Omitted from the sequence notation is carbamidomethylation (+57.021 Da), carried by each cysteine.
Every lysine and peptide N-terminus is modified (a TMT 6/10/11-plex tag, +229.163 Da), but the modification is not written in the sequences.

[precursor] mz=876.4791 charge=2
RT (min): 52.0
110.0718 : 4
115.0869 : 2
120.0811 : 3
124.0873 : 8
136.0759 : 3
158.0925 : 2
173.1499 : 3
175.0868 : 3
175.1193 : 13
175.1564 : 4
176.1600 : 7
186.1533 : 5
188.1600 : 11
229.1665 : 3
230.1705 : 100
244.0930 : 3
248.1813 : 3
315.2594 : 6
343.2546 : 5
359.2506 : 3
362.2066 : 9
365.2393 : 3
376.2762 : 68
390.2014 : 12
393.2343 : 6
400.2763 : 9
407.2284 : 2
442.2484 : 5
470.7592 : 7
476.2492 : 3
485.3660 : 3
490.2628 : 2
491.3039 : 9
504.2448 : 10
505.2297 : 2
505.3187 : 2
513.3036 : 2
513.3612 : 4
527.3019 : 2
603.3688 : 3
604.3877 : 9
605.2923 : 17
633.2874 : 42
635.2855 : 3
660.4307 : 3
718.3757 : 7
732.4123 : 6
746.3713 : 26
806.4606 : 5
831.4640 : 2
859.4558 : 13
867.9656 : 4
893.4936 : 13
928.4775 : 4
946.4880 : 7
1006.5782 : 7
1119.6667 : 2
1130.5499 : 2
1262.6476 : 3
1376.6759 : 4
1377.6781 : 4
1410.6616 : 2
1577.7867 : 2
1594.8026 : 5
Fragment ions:
376.2762 y1+ +K
491.3039 y2+ +D
604.3877 y3+ +L
806.4606 y4+ +W(+15.99)
893.4936 y5+ +S
1006.5782 y6+ +I
1119.6667 y7+ +I
390.2014 b1+ +C
504.2448 b2+ +N
633.2874 b3+ +E
746.3713 b4+ +I
859.4558 b5+ +I
946.4880 b6+ +S
1376.6759 b9+ +W(+15.99)LD
359.2506 y1-NH3+
928.4775 b6-H2O+
1130.5499 b7-H2O+
362.2066 a1+
476.2492 a2+
605.2923 a3+
718.3757 a4+
831.4640 a5+
867.9656 p-NH3++
244.0930 int(NE)
230.1705 intact tag
1377.6781 b9+ isotope
ID: CNEIISW(+15.99)LDK
Confidence: highly likely
Formula: C72[13C]8H128N16[15N]2O23S; Calculated monoisotopic mass: 1750.9330 Da; Share of listed intensity explained: 70%; Backbone bonds with an ion: 9 of 9; Protein's organism: Mus musculus; Order taken from the database: none

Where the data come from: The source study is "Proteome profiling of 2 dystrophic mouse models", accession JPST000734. Sample from Mus musculus. Recorded for this sample: strain: C57BL/6 background; material: tibialis anterior muscle; health: mixed: healthy and Duchenne muscular dystrophy models; time: 16 weeks of age; multiplexed genotypes: wild type, mdx, mdx52 (3 mice each); fraction: IEF fraction 43. The proteins had been digested by trypsin. Instrument: Q Exactive, HCD.